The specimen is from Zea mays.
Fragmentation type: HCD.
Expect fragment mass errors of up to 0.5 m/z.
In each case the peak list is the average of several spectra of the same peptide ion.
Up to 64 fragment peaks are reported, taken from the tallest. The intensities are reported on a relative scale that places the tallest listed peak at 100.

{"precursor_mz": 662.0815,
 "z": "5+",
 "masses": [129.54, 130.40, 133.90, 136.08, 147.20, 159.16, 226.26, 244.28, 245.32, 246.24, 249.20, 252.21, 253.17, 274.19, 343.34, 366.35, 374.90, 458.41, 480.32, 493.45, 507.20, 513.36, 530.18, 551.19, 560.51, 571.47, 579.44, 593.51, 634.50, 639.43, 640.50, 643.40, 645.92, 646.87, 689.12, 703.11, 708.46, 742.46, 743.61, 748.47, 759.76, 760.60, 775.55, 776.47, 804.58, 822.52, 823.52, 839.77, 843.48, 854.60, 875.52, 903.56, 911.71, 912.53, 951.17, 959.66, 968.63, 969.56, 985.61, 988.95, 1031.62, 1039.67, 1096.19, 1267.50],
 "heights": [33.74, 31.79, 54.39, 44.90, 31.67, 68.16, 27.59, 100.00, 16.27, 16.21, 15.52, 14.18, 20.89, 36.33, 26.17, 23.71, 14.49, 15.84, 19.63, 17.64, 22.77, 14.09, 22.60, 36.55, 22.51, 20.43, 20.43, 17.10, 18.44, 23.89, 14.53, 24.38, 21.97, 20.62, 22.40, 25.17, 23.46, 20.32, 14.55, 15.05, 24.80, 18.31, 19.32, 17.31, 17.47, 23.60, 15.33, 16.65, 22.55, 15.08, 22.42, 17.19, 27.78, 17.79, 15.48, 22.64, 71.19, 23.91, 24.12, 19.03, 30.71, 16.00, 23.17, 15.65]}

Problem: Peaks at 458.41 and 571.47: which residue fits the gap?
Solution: Observed 113.06, residue mass 113.08, matched to leucine or isoleucine (L/I).

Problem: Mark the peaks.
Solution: 147.20: y1+, 244.28: y2+, 343.34: y3+, 458.41: y4+, 571.47: y5+, 708.46: y6+, 822.52: y7+, 985.61: y8+, 493.45: y8++, 593.51: y10++, 274.19: b2+, 639.43: b5+, 1267.50: b10+, 634.50: b10++, 703.11: b11++, 839.77: b13++, 875.52: b14++, 968.63: b16++, 226.26: y2-H2O+, 959.66: b16-H2O++, 1096.19: b18-H2O++, 136.08: Y immonium, 159.16: W immonium, 823.52: y7+ 13C

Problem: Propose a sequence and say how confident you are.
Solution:
1. [+42.0106]-AC[+57.0215]LHDHSC[+57.0215]EDHNC[+57.0215]AADWSLYNHIDVPK - firm, 99%

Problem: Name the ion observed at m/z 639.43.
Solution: For m/z 639.43, the assignment is b5+: the first 5 residues (ACLHD), charge 1+.

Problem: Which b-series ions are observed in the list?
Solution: b2, b5, b10, b11, b13, b14 and b16.

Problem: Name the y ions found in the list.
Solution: y1, y2, y3, y4, y5, y6, y7, y8 and y10.

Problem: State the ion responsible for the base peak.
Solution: The ion y2+ gives the peak at m/z 244.28; it corresponds to the last 2 residues (PK), charge 1+.